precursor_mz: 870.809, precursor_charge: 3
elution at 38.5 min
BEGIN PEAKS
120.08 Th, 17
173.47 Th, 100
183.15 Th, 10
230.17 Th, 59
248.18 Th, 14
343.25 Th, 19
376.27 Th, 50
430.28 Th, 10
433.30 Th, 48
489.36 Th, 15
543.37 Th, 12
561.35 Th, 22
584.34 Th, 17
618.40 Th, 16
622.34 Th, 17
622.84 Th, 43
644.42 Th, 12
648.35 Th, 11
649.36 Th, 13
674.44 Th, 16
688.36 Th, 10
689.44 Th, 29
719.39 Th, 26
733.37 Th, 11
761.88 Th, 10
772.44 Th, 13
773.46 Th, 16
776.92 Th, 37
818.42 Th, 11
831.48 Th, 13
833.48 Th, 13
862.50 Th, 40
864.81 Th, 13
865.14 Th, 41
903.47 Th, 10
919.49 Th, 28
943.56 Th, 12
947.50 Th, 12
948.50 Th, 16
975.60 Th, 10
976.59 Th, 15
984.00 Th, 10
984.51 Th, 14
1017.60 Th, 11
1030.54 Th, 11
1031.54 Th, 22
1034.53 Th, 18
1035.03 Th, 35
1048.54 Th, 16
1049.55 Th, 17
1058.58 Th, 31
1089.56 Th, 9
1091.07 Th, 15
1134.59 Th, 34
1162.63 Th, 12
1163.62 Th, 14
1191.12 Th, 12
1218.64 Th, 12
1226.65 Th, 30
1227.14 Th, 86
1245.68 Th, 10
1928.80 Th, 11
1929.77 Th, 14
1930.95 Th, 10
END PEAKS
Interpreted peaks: y1 +K(+229.16) (376.27), y2 +G (433.30), y3 +Q (561.35), y4 +L (674.44), y6 +GM (862.50), y13²⁺ (776.92), y16²⁺ +GID (919.49), y17²⁺ +E (984.00), y18²⁺ +T (1034.53), y19²⁺ +I (1091.07), y20²⁺ +S (1134.59), b1 +(+229.16)-L (343.25), b2 +S (430.28), b3 +I (543.37), b4 +T (644.42), b5 +E (773.46), b7 +GI (943.56), b8 +D (1058.58), b10-NH3 (1226.65), precursor-H2O³⁺ (864.81), precursor-NH3³⁺ (865.14), intact tag (230.17), y17²⁺ iso1 (984.51), y18²⁺ iso1 (1035.03)
Candidate peptides:
1) (+229.16)-LSITEGIDNAAEGLIGMLQGK(+229.16) with a sodium ion in place of a proton (+21.982 Da); the site is not settled - 0.90
Protein's organism: Chaetomium thermophilum

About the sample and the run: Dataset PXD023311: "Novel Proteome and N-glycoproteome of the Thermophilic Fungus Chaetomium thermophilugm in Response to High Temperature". The origin of the sample is Thermochaetoides thermophila. Sample details: strain: CGMCC 3.17990; material: mycelium; medium: CCM medium; time: 3 days growth; temperature: 30, 50 and 55 °C mixed in one TMT set; fraction: 14. Proteolytic enzyme: trypsin. For these measurements the instrument was Q Exactive Plus and fragmentation was done by HCD.